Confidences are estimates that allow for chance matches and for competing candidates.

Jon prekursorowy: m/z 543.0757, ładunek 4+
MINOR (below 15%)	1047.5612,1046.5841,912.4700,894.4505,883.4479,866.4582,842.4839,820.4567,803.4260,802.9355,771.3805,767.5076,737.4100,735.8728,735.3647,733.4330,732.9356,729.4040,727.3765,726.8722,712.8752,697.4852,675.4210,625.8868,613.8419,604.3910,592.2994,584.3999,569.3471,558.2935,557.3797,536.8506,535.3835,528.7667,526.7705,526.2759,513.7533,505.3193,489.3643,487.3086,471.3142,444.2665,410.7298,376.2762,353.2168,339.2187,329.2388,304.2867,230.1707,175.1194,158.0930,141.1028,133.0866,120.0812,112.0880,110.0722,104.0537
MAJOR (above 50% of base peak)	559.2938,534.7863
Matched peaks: none
Proposed peptide: no reliable match

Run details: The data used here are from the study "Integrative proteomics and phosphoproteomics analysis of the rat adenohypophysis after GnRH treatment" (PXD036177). The origin of the sample is Rattus norvegicus. Sample details: material: adenohypophysis; multiplexed conditions: negative control and GnRH (gonadorelin) treated. Enzymatic digestion was performed using trypsin. Tandem mass spectra were obtained on Q Exactive HF by means of HCD fragmentation.